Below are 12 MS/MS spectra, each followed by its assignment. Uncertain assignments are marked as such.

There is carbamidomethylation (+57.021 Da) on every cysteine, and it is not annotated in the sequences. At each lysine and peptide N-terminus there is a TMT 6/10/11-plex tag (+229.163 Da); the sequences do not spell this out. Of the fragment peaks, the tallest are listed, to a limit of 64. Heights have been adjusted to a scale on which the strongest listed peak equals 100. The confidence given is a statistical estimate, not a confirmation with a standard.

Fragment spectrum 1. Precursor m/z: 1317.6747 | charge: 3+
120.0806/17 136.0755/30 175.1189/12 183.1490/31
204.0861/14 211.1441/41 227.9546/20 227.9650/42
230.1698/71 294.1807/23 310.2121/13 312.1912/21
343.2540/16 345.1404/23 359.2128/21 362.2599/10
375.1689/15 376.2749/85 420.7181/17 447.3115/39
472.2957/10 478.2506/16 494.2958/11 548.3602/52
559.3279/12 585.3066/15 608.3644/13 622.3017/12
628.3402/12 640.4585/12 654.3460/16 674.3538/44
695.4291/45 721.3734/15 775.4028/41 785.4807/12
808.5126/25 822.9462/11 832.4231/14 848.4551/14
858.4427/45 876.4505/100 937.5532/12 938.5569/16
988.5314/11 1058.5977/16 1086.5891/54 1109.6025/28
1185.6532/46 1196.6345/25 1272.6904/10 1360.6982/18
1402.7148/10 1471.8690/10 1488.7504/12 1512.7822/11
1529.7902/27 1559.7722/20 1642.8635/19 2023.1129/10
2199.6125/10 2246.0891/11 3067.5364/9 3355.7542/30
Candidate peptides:
- EISDTTPLVSEQLPLTCLYAEYSGDEIFTAK as its M+2 isotope [confident]
Mods: only the fixed ones
Calculated mass: 3948.0008 Da
Matched intensity: 74%
Backbone bonds with an ion: 21 of 30
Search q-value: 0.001
Observed mass: 3950.002 Da (M+2 peak)
Residues the ladder does not order: P7-L8, E11-Q12, P14-Y19, E21-Y22, G24-D25
Peak assignments:
120.0806/17(imm(F)) 136.0755/30(imm(Y)) 175.1189/12(?) 183.1490/31(PL-CO internal)
204.0861/14(?) 211.1441/41(PL internal) 227.9546/20(?) 227.9650/42(?)
230.1698/71(intact tag) 294.1807/23(TPL-H2O internal) 310.2121/13(PLV internal) 312.1912/21(TPL internal)
343.2540/16(?) 345.1404/23(SEQ internal) 359.2128/21(b1) 362.2599/10(?)
375.1689/15(LTC internal) 376.2749/85(y1) 420.7181/17(?) 447.3115/39(y2)
472.2957/10(b2) 478.2506/16(?) 494.2958/11(?) 548.3602/52(y3)
559.3279/12(b3) 585.3066/15(PLTCL internal) 608.3644/13(?) 622.3017/12(?)
628.3402/12(?) 640.4585/12(?) 654.3460/16(PLVSEQ internal) 674.3538/44(b4)
695.4291/45(y4) 721.3734/15(?) 775.4028/41(b5) 785.4807/12(?)
808.5126/25(y5) 822.9462/11(?) 832.4231/14(?) 848.4551/14(a6)
858.4427/45(b6-H2O) 876.4505/100(b6) 937.5532/12(y6) 938.5569/16(y6 isotope)
988.5314/11(?) 1058.5977/16(a8) 1086.5891/54(b8) 1109.6025/28(y8)
1185.6532/46(b9) 1196.6345/25(y9) 1272.6904/10(b10) 1360.6982/18(?)
1402.7148/10(?) 1471.8690/10(?) 1488.7504/12(y11) 1512.7822/11(?)
1529.7902/27(b12) 1559.7722/20(y12) 1642.8635/19(b13) 2023.1129/10(?)
2199.6125/10(?) 2246.0891/11(?) 3067.5364/9(?) 3355.7542/30(?)

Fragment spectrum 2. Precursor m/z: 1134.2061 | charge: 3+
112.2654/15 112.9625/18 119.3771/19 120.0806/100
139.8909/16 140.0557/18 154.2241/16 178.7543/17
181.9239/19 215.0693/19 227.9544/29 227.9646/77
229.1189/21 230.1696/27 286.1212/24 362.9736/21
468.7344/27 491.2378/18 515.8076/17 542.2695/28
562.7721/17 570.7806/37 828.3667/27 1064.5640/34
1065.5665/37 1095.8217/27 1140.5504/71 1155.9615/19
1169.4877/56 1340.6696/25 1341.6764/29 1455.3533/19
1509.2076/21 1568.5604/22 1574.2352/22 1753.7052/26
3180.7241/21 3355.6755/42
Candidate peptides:
- FTETNNFGFVALDIMSTLPEDAGTYTCR as its M+1 isotope [tentative]
Observed mass: 3399.596 Da (M+1 peak)
Peak assignments:
112.2654/15(?) 112.9625/18(?) 119.3771/19(?) 120.0806/100(imm(F))
139.8909/16(?) 140.0557/18(?) 154.2241/16(?) 178.7543/17(?)
181.9239/19(?) 215.0693/19(?) 227.9544/29(?) 227.9646/77(?)
229.1189/21(?) 230.1696/27(intact tag) 286.1212/24(?) 362.9736/21(?)
468.7344/27(?) 491.2378/18(?) 515.8076/17(?) 542.2695/28(?)
562.7721/17(?) 570.7806/37(?) 828.3667/27(y7) 1064.5640/34(?)
1065.5665/37(?) 1095.8217/27(?) 1140.5504/71(b8) 1155.9615/19(?)
1169.4877/56(y10) 1340.6696/25(?) 1341.6764/29(?) 1455.3533/19(?)
1509.2076/21(?) 1568.5604/22(?) 1574.2352/22(?) 1753.7052/26(?)
3180.7241/21(?) 3355.6755/42(?)

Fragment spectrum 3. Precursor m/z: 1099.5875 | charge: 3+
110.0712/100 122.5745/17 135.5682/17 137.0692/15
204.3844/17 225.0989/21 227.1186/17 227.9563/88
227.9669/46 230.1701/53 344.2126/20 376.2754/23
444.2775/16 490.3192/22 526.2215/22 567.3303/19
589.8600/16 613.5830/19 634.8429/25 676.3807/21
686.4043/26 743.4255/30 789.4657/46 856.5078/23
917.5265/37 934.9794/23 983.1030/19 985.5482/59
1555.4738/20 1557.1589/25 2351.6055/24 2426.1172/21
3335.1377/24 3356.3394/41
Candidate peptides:
- NQLTGIEPNAFEGASHIQELQLGENK as its M+1 isotope [fairly confident]
Mods: only the fixed ones
Calculated mass: 3294.7250 Da
Matched intensity: 49%
Backbone bonds with an ion: 10 of 25
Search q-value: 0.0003
Observed mass: 3295.741 Da (M+1 peak)
Residues the ladder does not order: Q2-T4, P8-L20, G23-E24
Peak assignments:
110.0712/100(imm(H)) 122.5745/17(?) 135.5682/17(?) 137.0692/15(?)
204.3844/17(?) 225.0989/21(SH internal) 227.1186/17(?) 227.9563/88(?)
227.9669/46(?) 230.1701/53(intact tag) 344.2126/20(b1) 376.2754/23(y1)
444.2775/16(a2) 490.3192/22(y2) 526.2215/22(?) 567.3303/19(?)
589.8600/16(?) 613.5830/19(?) 634.8429/25(?) 676.3807/21(y4)
686.4043/26(b4) 743.4255/30(b5) 789.4657/46(y5) 856.5078/23(b6)
917.5265/37(y6) 934.9794/23(?) 983.1030/19(?) 985.5482/59(b7)
1555.4738/20(?) 1557.1589/25(?) 2351.6055/24(?) 2426.1172/21(?)
3335.1377/24(?) 3356.3394/41(?)

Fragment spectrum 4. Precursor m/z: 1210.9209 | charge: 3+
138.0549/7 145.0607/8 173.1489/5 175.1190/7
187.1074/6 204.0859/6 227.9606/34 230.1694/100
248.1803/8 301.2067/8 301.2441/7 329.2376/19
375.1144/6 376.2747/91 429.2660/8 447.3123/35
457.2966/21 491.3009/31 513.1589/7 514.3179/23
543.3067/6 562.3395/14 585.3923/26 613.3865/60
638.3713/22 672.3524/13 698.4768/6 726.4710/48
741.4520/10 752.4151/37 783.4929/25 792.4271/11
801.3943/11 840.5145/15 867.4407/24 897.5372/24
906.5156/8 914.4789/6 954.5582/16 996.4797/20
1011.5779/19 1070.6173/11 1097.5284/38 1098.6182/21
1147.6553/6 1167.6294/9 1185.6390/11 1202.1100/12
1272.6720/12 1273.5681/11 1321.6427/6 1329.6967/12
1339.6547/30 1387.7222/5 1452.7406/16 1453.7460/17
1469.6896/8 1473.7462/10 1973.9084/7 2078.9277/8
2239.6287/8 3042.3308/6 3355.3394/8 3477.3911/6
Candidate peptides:
- VQGVLGGGGGSSSGGSGSSSGDDVIELTEDNFDK as its M+1 isotope [confident]
Mods: only the fixed ones
Calculated mass: 3628.7382 Da
Matched intensity: 75%
Backbone bonds with an ion: 25 of 33
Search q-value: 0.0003
Observed mass: 3629.741 Da (M+1 peak)
Residues the ladder does not order: G15-S16, G17-D23, E26-L27
Peak assignments:
138.0549/7(?) 145.0607/8(GS internal) 173.1489/5(?) 175.1190/7(?)
187.1074/6(?) 204.0859/6(?) 227.9606/34(?) 230.1694/100(intact tag)
248.1803/8(?) 301.2067/8(?) 301.2441/7(a1) 329.2376/19(b1)
375.1144/6(SGDD internal) 376.2747/91(y1) 429.2660/8(?) 447.3123/35(?)
457.2966/21(b2) 491.3009/31(y2) 513.1589/7(?) 514.3179/23(b3)
543.3067/6(?) 562.3395/14(?) 585.3923/26(a4) 613.3865/60(b4)
638.3713/22(y3) 672.3524/13(?) 698.4768/6(a5) 726.4710/48(b5)
741.4520/10(?) 752.4151/37(y4) 783.4929/25(b6) 792.4271/11(?)
801.3943/11(?) 840.5145/15(b7) 867.4407/24(y5) 897.5372/24(b8)
906.5156/8(?) 914.4789/6(?) 954.5582/16(b9) 996.4797/20(y6)
1011.5779/19(b10) 1070.6173/11(a11) 1097.5284/38(y7) 1098.6182/21(b11)
1147.6553/6(?) 1167.6294/9(b12-H2O) 1185.6390/11(b12) 1202.1100/12(?)
1272.6720/12(b13) 1273.5681/11(?) 1321.6427/6(y9-H2O) 1329.6967/12(b14)
1339.6547/30(y9) 1387.7222/5(?) 1452.7406/16(y10) 1453.7460/17(y10 isotope)
1469.6896/8(?) 1473.7462/10(b16) 1973.9084/7(?) 2078.9277/8(b23)
2239.6287/8(?) 3042.3308/6(?) 3355.3394/8(?) 3477.3911/6(?)

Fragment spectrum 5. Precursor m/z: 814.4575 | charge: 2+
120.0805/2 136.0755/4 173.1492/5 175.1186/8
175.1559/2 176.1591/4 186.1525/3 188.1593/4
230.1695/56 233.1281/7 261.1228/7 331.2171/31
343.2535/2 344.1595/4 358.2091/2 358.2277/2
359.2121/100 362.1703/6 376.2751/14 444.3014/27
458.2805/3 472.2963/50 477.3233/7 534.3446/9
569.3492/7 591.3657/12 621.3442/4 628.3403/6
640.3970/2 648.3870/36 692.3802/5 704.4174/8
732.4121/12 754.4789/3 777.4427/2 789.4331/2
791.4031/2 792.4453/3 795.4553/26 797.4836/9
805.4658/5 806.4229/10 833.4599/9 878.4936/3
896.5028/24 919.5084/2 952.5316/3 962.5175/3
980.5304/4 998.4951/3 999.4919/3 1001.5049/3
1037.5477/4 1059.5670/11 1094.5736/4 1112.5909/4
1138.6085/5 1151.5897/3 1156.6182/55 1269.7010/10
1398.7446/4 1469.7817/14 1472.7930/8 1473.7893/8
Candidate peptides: none found
Observed mass: 1626.900 Da

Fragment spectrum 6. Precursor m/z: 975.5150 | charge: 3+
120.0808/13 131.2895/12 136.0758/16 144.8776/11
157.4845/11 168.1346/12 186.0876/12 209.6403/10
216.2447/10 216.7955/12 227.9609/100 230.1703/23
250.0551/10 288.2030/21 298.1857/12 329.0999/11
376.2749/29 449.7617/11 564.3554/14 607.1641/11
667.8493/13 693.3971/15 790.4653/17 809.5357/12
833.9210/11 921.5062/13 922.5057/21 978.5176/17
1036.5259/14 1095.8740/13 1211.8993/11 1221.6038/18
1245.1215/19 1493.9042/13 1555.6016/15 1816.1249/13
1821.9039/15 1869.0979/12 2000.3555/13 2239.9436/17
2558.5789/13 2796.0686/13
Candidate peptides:
- YLLGNMDGQLYMLFLGTAETSK as its M+1 isotope [fairly confident]
Mods: only the fixed ones
Calculated mass: 2922.5277 Da
Matched intensity: 29%
Backbone bonds with an ion: 8 of 21
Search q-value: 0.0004
Observed mass: 2923.523 Da (M+1 peak)
Residues the ladder does not order: Y1-N5, G8-Q9, L10-L15, G16-A18, T20-S21
Peak assignments:
120.0808/13(imm(F)) 131.2895/12(?) 136.0758/16(imm(Y)) 144.8776/11(?)
157.4845/11(?) 168.1346/12(?) 186.0876/12(?) 209.6403/10(?)
216.2447/10(?) 216.7955/12(?) 227.9609/100(?) 230.1703/23(intact tag)
250.0551/10(?) 288.2030/21(?) 298.1857/12(?) 329.0999/11(?)
376.2749/29(y1) 449.7617/11(?) 564.3554/14(y3) 607.1641/11(?)
667.8493/13(?) 693.3971/15(y4) 790.4653/17(b5) 809.5357/12(?)
833.9210/11(?) 921.5062/13(b6) 922.5057/21(y7) 978.5176/17(?)
1036.5259/14(b7) 1095.8740/13(?) 1211.8993/11(?) 1221.6038/18(b9)
1245.1215/19(?) 1493.9042/13(?) 1555.6016/15(?) 1816.1249/13(?)
1821.9039/15(?) 1869.0979/12(?) 2000.3555/13(?) 2239.9436/17(?)
2558.5789/13(?) 2796.0686/13(?)

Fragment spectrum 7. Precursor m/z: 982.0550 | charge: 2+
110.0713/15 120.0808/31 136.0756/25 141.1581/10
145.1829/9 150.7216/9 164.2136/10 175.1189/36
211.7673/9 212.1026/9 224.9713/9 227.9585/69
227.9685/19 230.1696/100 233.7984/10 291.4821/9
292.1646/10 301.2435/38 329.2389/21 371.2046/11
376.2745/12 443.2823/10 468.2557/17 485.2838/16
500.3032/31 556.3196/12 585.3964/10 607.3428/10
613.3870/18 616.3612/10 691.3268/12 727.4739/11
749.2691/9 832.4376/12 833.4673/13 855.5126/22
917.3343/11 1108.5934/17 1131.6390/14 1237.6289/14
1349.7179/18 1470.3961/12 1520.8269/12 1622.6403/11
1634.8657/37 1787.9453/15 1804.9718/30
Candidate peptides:
- VNGILEQ(deam)FYLAPNVR [tentative]
- VNGILEQFYLAPNVR as its M+1 isotope [tentative]
Deamidation and a 13C precursor both add about 1 Da.
Observed mass: 1962.095 Da
Peak assignments for the first candidate:
110.0713/15(?) 120.0808/31(imm(F)) 136.0756/25(imm(Y)) 141.1581/10(?)
145.1829/9(?) 150.7216/9(?) 164.2136/10(?) 175.1189/36(y1)
211.7673/9(?) 212.1026/9(PN internal) 224.9713/9(?) 227.9585/69(?)
227.9685/19(?) 230.1696/100(intact tag) 233.7984/10(?) 291.4821/9(?)
292.1646/10(?) 301.2435/38(a1) 329.2389/21(b1) 371.2046/11(y3-NH3)
376.2745/12(?) 443.2823/10(b2) 468.2557/17(y4-NH3) 485.2838/16(y4)
500.3032/31(b3) 556.3196/12(y5) 585.3964/10(a4) 607.3428/10(?)
613.3870/18(b4) 616.3612/10(?) 691.3268/12(?) 727.4739/11(?)
749.2691/9(?) 832.4376/12(?) 833.4673/13(?) 855.5126/22(b6)
917.3343/11(?) 1108.5934/17(y9) 1131.6390/14(b8) 1237.6289/14(y10)
1349.7179/18(?) 1470.3961/12(?) 1520.8269/12(y13) 1622.6403/11(?)
1634.8657/37(y14) 1787.9453/15(?) 1804.9718/30(?)

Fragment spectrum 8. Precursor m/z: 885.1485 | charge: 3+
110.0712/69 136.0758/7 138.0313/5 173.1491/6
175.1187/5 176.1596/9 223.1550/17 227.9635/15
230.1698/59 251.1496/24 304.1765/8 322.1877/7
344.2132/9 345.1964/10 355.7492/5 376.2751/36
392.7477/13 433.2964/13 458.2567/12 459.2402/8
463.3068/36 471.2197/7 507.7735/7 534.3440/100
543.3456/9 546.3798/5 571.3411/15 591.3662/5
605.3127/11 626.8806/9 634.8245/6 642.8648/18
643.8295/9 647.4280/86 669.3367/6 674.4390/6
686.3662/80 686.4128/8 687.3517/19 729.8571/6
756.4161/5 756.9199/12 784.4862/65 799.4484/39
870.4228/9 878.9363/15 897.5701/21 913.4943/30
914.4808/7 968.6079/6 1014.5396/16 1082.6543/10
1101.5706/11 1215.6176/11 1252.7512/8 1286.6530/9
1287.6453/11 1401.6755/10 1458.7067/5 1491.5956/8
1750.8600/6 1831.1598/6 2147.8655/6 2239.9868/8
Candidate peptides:
- NNIDINTSNAN(deam)GLNALHLASK [fairly confident]
Mods: deamidation on N11
Calculated mass: 2652.4237 Da
Matched intensity: 75%
Backbone bonds with an ion: 20 of 20
Observed mass: 2652.424 Da
Residues the ladder does not order: none
Peak assignments:
110.0712/69(imm(H)) 136.0758/7(?) 138.0313/5(?) 173.1491/6(?)
175.1187/5(?) 176.1596/9(?) 223.1550/17(y2-H2O²⁺) 227.9635/15(?)
230.1698/59(intact tag) 251.1496/24(LH internal) 304.1765/8(?) 322.1877/7(ALH internal)
344.2132/9(b1) 345.1964/10(?) 355.7492/5(?) 376.2751/36(y1)
392.7477/13(y5²⁺) 433.2964/13(?) 458.2567/12(b2) 459.2402/8(?)
463.3068/36(y2) 471.2197/7(?) 507.7735/7(?) 534.3440/100(y3)
543.3456/9(a3) 546.3798/5(?) 571.3411/15(b3) 591.3662/5(?)
605.3127/11(?) 626.8806/9(y10²⁺) 634.8245/6(?) 642.8648/18(?)
643.8295/9(?) 647.4280/86(y4) 669.3367/6(b4-NH3) 674.4390/6(?)
686.3662/80(b4) 686.4128/8(?) 687.3517/19(?) 729.8571/6(?)
756.4161/5(?) 756.9199/12(?) 784.4862/65(y5) 799.4484/39(b5)
870.4228/9(?) 878.9363/15(?) 897.5701/21(y6) 913.4943/30(b6)
914.4808/7(?) 968.6079/6(y7) 1014.5396/16(b7) 1082.6543/10(y8)
1101.5706/11(b8) 1215.6176/11(b9) 1252.7512/8(y10) 1286.6530/9(b10)
1287.6453/11(b10 isotope) 1401.6755/10(b11) 1458.7067/5(b12) 1491.5956/8(?)
1750.8600/6(?) 1831.1598/6(?) 2147.8655/6(?) 2239.9868/8(?)

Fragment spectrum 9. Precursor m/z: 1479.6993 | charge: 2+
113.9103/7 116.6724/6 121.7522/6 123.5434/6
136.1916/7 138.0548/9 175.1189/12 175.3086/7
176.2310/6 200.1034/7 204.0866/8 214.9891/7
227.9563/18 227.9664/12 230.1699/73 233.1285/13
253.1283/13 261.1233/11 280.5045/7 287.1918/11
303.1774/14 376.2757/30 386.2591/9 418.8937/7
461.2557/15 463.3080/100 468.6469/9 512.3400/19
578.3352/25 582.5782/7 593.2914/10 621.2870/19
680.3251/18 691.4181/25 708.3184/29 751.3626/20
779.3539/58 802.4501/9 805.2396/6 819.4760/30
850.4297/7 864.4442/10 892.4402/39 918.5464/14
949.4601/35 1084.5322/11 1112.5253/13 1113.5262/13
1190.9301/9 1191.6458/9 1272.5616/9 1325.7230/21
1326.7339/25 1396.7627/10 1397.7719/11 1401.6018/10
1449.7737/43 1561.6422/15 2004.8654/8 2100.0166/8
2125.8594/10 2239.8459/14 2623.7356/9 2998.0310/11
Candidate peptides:
- GSSCSALGYCECAPYFVQLDSK as its M+1 isotope [confident]
Mods: only the fixed ones
Calculated mass: 2956.3811 Da
Matched intensity: 68%
Backbone bonds with an ion: 18 of 21
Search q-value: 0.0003
Observed mass: 2957.384 Da (M+1 peak)
Residues the ladder does not order: P14-F16
Peak assignments:
113.9103/7(?) 116.6724/6(?) 121.7522/6(?) 123.5434/6(?)
136.1916/7(?) 138.0548/9(?) 175.1189/12(?) 175.3086/7(?)
176.2310/6(?) 200.1034/7(?) 204.0866/8(?) 214.9891/7(?)
227.9563/18(?) 227.9664/12(?) 230.1699/73(intact tag) 233.1285/13(PY-CO internal)
253.1283/13(?) 261.1233/11(PY internal) 280.5045/7(?) 287.1918/11(b1)
303.1774/14(?) 376.2757/30(y1) 386.2591/9(?) 418.8937/7(?)
461.2557/15(b3) 463.3080/100(y2) 468.6469/9(?) 512.3400/19(?)
578.3352/25(y3) 582.5782/7(?) 593.2914/10(a4) 621.2870/19(b4)
680.3251/18(a5) 691.4181/25(y4) 708.3184/29(b5) 751.3626/20(a6)
779.3539/58(b6) 802.4501/9(y5-NH3) 805.2396/6(?) 819.4760/30(y5)
850.4297/7(?) 864.4442/10(a7) 892.4402/39(b7) 918.5464/14(y6)
949.4601/35(b8) 1084.5322/11(a9) 1112.5253/13(b9) 1113.5262/13(b9 isotope)
1190.9301/9(?) 1191.6458/9(?) 1272.5616/9(b10) 1325.7230/21(y9)
1326.7339/25(y9 isotope) 1396.7627/10(y10) 1397.7719/11(y10 isotope) 1401.6018/10(b11)
1449.7737/43(?) 1561.6422/15(b12) 2004.8654/8(?) 2100.0166/8(?)
2125.8594/10(?) 2239.8459/14(?) 2623.7356/9(?) 2998.0310/11(?)

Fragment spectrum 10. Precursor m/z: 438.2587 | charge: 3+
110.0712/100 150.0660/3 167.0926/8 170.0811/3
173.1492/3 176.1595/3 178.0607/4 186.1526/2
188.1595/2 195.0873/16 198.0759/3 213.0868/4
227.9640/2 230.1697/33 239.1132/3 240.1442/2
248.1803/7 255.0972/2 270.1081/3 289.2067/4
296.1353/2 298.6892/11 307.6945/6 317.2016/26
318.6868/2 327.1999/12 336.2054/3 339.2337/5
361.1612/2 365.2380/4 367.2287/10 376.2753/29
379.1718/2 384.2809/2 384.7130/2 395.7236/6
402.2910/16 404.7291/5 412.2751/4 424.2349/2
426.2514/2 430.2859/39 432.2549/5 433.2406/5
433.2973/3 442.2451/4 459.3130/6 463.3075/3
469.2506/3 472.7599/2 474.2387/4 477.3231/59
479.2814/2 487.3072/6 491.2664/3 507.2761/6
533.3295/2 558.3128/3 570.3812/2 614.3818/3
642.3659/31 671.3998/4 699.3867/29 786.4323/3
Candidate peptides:
- SIPDGHTK [confident]
Mods: only the fixed ones
Calculated mass: 1311.7552 Da
Matched intensity: 81%
Backbone bonds with an ion: 7 of 7
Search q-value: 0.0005
Observed mass: 1311.754 Da
Termini: one end was not made by the enzyme
Residues the ladder does not order: none
Peak assignments:
110.0712/100(imm(H)) 150.0660/3(?) 167.0926/8(GH-CO internal) 170.0811/3(?)
173.1492/3(?) 176.1595/3(?) 178.0607/4(?) 186.1526/2(?)
188.1595/2(?) 195.0873/16(GH internal) 198.0759/3(?) 213.0868/4(PD internal)
227.9640/2(?) 230.1697/33(intact tag) 239.1132/3(HT internal) 240.1442/2(?)
248.1803/7(?) 255.0972/2(?) 270.1081/3(PDG internal) 289.2067/4(a1)
296.1353/2(GHT internal) 298.6892/11(y3-H2O²⁺) 307.6945/6(y3²⁺) 317.2016/26(b1)
318.6868/2(?) 327.1999/12(y4-H2O²⁺) 336.2054/3(y4²⁺) 339.2337/5(?)
361.1612/2(?) 365.2380/4(?) 367.2287/10(?) 376.2753/29(y1)
379.1718/2(?) 384.2809/2(?) 384.7130/2(y5-H2O²⁺) 395.7236/6(?)
402.2910/16(a2) 404.7291/5(?) 412.2751/4(b2-H2O) 424.2349/2(?)
426.2514/2(?) 430.2859/39(b2) 432.2549/5(prec-H2O³⁺) 433.2406/5(y6-H2O²⁺)
433.2973/3(?) 442.2451/4(y6²⁺) 459.3130/6(y2-H2O) 463.3075/3(?)
469.2506/3(b7²⁺) 472.7599/2(?) 474.2387/4(?) 477.3231/59(y2)
479.2814/2(?) 487.3072/6(?) 491.2664/3(?) 507.2761/6(?)
533.3295/2(?) 558.3128/3(?) 570.3812/2(?) 614.3818/3(y3)
642.3659/31(b4) 671.3998/4(y4) 699.3867/29(b5) 786.4323/3(y5)

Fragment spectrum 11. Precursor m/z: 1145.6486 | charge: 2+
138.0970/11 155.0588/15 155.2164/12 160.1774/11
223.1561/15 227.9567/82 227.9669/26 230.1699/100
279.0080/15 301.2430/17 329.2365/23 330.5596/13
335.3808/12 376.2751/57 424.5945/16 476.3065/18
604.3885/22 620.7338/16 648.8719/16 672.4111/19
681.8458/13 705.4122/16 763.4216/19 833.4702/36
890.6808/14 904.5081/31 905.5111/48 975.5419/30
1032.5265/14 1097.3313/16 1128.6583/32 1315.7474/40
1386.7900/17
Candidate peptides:
- VFQTQAAPTGLNEVLDK as its M+1 isotope [fairly confident]
Mods: only the fixed ones
Calculated mass: 2288.2782 Da
Matched intensity: 49%
Backbone bonds with an ion: 8 of 16
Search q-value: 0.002
Observed mass: 2289.283 Da (M+1 peak)
Residues the ladder does not order: Q3-T4, P8-V14, L15-D16
Peak assignments:
138.0970/11(?) 155.0588/15(?) 155.2164/12(?) 160.1774/11(?)
223.1561/15(?) 227.9567/82(?) 227.9669/26(?) 230.1699/100(intact tag)
279.0080/15(?) 301.2430/17(a1) 329.2365/23(b1) 330.5596/13(?)
335.3808/12(?) 376.2751/57(y1) 424.5945/16(?) 476.3065/18(b2)
604.3885/22(y3) 620.7338/16(?) 648.8719/16(y10-H2O²⁺) 672.4111/19(?)
681.8458/13(?) 705.4122/16(b4) 763.4216/19(?) 833.4702/36(b5)
890.6808/14(?) 904.5081/31(b6) 905.5111/48(b6 isotope) 975.5419/30(b7)
1032.5265/14(?) 1097.3313/16(?) 1128.6583/32(?) 1315.7474/40(?)
1386.7900/17(?)

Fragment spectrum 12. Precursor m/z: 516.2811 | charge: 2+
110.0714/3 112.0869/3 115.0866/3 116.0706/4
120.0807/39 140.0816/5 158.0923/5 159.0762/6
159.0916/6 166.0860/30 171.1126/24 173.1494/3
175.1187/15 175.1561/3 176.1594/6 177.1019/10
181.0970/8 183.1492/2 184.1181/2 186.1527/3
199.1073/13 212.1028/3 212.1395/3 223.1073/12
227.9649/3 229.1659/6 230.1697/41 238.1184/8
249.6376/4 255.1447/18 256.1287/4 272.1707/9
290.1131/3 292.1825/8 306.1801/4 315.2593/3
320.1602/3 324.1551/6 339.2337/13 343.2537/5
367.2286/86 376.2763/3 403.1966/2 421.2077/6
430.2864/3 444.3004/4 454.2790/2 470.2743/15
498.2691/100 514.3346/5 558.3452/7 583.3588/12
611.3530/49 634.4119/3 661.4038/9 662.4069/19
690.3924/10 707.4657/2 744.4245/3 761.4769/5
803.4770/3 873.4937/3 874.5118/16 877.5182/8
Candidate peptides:
- HMLPTGF [confident]
Mods: only the fixed ones
Calculated mass: 1030.5473 Da
Matched intensity: 67%
Backbone bonds with an ion: 6 of 6
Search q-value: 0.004
Observed mass: 1030.548 Da
Termini: one end was not made by the enzyme
Residues the ladder does not order: none
Peak assignments:
110.0714/3(imm(H)) 112.0869/3(?) 115.0866/3(?) 116.0706/4(?)
120.0807/39(imm(F)) 140.0816/5(?) 158.0923/5(?) 159.0762/6(TG internal)
159.0916/6(?) 166.0860/30(y1) 171.1126/24(PT-CO internal) 173.1494/3(?)
175.1187/15(?) 175.1561/3(?) 176.1594/6(?) 177.1019/10(?)
181.0970/8(PT-H2O internal) 183.1492/2(?) 184.1181/2(?) 186.1527/3(?)
199.1073/13(PT internal) 212.1028/3(?) 212.1395/3(?) 223.1073/12(y2)
227.9649/3(?) 229.1659/6(?) 230.1697/41(intact tag) 238.1184/8(PTG-H2O internal)
249.6376/4(?) 255.1447/18(?) 256.1287/4(PTG internal) 272.1707/9(?)
290.1131/3(?) 292.1825/8(?) 306.1801/4(?) 315.2593/3(?)
320.1602/3(?) 324.1551/6(y3) 339.2337/13(a1) 343.2537/5(?)
367.2286/86(b1) 376.2763/3(?) 403.1966/2(y4-H2O) 421.2077/6(y4)
430.2864/3(?) 444.3004/4(?) 454.2790/2(?) 470.2743/15(a2)
498.2691/100(b2) 514.3346/5(?) 558.3452/7(?) 583.3588/12(a3)
611.3530/49(b3) 634.4119/3(?) 661.4038/9(?) 662.4069/19(?)
690.3924/10(b4-H2O) 707.4657/2(?) 744.4245/3(?) 761.4769/5(?)
803.4770/3(?) 873.4937/3(?) 874.5118/16(?) 877.5182/8(?)

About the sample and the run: Sample source (organism): Drosophila melanogaster. Sample details: material: embryos; time: 18-24 h after egg laying; extract: anti-HA immunoprecipitation; mixed conditions: BRWD3-HA IP and Oregon-R control IP, 3 replicates each. Protease used: trypsin. The mass spectrometer used was Orbitrap Fusion, with HCD as the fragmentation method.